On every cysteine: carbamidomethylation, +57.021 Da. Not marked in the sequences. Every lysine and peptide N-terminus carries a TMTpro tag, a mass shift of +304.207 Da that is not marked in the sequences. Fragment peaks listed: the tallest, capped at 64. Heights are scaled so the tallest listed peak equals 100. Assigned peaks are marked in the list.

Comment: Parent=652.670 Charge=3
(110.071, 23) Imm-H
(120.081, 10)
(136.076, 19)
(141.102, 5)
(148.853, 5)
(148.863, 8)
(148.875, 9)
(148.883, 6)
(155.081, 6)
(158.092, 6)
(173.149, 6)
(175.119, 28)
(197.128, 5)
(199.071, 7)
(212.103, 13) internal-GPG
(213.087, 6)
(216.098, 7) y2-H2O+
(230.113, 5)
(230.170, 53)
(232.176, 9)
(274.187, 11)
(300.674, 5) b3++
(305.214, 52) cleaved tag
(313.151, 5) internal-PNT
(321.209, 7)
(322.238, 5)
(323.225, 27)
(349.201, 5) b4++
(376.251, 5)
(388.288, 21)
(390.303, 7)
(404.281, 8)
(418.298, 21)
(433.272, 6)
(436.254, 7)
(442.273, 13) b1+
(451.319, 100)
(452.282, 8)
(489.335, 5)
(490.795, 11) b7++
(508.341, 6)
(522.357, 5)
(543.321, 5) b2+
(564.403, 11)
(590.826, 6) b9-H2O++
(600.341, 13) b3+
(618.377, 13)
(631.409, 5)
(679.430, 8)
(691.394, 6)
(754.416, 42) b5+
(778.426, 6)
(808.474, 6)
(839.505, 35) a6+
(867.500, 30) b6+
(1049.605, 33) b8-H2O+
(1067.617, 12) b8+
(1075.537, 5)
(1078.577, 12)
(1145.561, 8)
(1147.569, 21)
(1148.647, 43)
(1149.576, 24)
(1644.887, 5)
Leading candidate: HTGPGILSMANAGPNTN (confident, 99%)
Mods: only the fixed ones | Calculated mass: 1954.9855 Da | Organism: Mus musculus | Neutral mass: 1954.988 Da | Order not shown by the fragments: M9-N17

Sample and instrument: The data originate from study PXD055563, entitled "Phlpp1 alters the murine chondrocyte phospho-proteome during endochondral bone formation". This sample is of Mus musculus origin. The sample: material: chondrocytes; extract: total protein (unenriched); fraction: 07. Protease for the digest: trypsin. Tandem mass spectra were obtained on Orbitrap Fusion Lumos.